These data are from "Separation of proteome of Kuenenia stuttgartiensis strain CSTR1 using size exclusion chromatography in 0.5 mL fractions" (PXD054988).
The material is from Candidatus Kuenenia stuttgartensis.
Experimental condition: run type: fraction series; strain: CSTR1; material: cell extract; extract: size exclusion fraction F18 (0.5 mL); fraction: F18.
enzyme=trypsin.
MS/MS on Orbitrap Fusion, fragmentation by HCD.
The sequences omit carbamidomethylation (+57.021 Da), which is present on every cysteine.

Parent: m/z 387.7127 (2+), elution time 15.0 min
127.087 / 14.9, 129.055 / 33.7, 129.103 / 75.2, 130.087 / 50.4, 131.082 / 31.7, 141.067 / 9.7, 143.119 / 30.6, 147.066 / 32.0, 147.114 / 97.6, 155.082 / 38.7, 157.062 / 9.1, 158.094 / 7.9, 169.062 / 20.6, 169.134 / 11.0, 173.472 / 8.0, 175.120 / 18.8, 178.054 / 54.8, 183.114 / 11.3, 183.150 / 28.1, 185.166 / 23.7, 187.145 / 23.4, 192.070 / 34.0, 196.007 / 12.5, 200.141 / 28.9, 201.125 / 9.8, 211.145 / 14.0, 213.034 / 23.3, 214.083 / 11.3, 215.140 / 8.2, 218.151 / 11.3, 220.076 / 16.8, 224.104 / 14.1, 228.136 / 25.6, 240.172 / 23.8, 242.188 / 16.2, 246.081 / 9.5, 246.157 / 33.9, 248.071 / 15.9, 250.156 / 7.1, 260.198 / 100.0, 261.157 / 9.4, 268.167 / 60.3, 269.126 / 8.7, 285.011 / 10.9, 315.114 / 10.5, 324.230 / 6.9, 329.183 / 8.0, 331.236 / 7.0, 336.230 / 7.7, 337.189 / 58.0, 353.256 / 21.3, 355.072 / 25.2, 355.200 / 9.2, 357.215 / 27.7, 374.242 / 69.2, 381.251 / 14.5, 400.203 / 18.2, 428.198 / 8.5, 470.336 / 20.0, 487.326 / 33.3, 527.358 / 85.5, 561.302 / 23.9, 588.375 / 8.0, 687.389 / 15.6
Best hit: SCGPILK, 0.98
PTMs: only the fixed ones | Molecular formula: C33H59N9O10S | Matched intensity: 37% | Backbone bonds with an ion: 5 of 6 | Neutral mass: 773.411 Da | Peptide ends: one end was not made by the enzyme | Stretches of unproven order: P4-I5
What each peak is: 129.103 -> y1-H2O, 130.087 -> y1-NH3, 147.114 -> y1, 220.076 -> a2, 242.188 -> y2-H2O, 248.071 -> b2, 260.198 -> y2, 268.167 -> internal GPI, 315.114 -> internal CGP, 324.230 -> internal PIL, 381.251 -> internal GPIL, 428.198 -> internal CGPI, 470.336 -> y4, 527.358 -> y5, 687.389 -> y6